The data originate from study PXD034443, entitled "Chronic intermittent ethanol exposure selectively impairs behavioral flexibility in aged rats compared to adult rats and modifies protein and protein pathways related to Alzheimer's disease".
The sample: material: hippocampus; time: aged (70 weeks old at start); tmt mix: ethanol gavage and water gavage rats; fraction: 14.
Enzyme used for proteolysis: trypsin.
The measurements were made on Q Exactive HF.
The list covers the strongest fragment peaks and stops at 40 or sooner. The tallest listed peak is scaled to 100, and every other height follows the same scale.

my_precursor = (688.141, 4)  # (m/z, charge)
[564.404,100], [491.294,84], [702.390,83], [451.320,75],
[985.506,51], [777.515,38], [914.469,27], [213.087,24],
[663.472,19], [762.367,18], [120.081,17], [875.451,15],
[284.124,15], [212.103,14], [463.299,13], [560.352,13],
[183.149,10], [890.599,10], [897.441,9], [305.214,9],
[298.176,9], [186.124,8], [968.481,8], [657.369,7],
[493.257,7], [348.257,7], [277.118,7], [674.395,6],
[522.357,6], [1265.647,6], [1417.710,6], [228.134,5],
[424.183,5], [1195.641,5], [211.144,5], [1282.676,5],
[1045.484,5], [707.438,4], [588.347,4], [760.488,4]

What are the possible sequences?
[TMTpro]-WPNPDAPISSTFELINVIK[TMTpro] (confident)

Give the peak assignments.
y2+: 564.404
b1+: 491.294
b3+: 702.390
y1+: 451.320
b6+: 985.506
y4+: 777.515
b5+: 914.469
int. PD: 213.087
y3+: 663.472
imm(F): 120.081
int. PDA: 284.124
int. PN: 212.103
a1+: 463.299
a2+: 560.352
int. PI-CO: 183.149
y5+: 890.599
b5-NH3+: 897.441
intact tag: 305.214
int. PIS: 298.176
b6-NH3+: 968.481
int. FE: 277.118
a3+: 674.395
b9-NH3+: 1265.647
int. IN: 228.134
int. PNPD: 424.183
b8+: 1195.641
int. PI: 211.144
b9+: 1282.676
b2+: 588.347
y4-NH3+: 760.488

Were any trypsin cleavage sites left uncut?
No, none.

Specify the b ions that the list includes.
b1, b2, b3, b5, b6, b8 and b9.

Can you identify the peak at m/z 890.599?
m/z 890.599 = y5+; the last 5 residues (INVIK), charge 1+.

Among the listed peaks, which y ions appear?
y1, y2, y3, y4 and y5.